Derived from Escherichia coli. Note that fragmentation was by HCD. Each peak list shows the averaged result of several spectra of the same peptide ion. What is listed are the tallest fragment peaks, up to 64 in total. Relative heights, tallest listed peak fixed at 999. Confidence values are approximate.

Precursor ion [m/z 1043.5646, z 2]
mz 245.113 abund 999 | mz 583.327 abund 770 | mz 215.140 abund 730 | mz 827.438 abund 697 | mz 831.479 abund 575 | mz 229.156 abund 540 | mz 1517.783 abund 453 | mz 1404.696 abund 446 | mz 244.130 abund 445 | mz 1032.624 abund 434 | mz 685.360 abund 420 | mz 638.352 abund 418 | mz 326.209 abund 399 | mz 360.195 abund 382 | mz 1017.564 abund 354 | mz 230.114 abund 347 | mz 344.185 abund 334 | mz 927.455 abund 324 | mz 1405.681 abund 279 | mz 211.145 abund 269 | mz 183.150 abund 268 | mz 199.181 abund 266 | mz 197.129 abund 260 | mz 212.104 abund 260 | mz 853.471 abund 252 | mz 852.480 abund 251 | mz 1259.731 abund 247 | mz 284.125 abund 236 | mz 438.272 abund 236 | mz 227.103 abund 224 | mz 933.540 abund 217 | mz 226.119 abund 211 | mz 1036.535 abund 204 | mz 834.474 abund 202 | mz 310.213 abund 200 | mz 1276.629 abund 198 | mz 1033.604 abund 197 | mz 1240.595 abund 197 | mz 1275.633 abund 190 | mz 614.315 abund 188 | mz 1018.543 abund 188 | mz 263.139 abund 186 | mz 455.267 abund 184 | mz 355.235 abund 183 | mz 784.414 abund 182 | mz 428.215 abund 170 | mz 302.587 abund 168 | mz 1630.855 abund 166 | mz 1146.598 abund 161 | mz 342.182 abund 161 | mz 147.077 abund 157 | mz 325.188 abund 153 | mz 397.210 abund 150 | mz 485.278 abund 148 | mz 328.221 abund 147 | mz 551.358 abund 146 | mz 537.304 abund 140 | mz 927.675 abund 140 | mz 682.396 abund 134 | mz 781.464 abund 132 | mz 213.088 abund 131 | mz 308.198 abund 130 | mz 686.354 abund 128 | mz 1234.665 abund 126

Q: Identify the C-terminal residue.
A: Phenylalanine, F.

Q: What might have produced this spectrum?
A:
* LLQTLIEEEWPDRAIIF (0.99)

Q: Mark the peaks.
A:
199.18	a2
355.24	b3
438.27	b4-H2O
551.36	b5-H2O
831.48	y7
1017.56	y8
1146.60	y9
1275.63	y10
1276.63	y10 13C
1404.70	y11
1405.68	y11 13C
1517.78	y12
1630.86	y13